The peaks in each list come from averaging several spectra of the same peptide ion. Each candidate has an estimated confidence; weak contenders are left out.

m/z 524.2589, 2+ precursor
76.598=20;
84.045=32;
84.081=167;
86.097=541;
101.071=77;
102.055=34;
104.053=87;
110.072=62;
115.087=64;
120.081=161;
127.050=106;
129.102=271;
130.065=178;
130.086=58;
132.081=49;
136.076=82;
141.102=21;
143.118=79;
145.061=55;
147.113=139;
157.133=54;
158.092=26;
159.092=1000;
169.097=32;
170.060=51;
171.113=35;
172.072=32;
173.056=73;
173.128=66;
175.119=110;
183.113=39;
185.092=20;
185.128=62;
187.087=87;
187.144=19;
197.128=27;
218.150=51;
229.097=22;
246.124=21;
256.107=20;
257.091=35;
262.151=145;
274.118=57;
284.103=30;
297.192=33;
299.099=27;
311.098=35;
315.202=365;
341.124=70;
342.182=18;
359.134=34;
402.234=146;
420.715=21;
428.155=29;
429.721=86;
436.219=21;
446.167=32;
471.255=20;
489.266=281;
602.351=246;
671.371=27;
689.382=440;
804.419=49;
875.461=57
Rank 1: GDWSLSSPAK
P(correct): 0.99
Molecular formula: C46H70N12O16; Matched intensity: 68%; Bonds covered: 8 of 9
Ions assigned: 159.09: imm. W; 86.10: imm. L/I; 689.38: y7; 315.20: y3; 489.27: y5; 129.10: y1-18; 602.35: y6; 84.08: imm. K-17; 402.23: y4; 147.11: y1; 429.72: y8-17^2+; 173.06: b2; 341.12: b3-18; 130.09: y1-17; 274.12: internal WS; 875.46: y8; 145.06: a2; 218.15: y2; 359.13: b3; 297.19: y3-18; 446.17: b4; 169.10: internal PA; 428.16: b4-18; 671.37: y7-18; 141.10: internal PA-28; 246.12: internal WS-28; 256.11: internal WS-18; 185.09: internal SP; 471.26: y5-18

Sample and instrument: Sample: Escherichia coli. Fragmentation mode: HCD.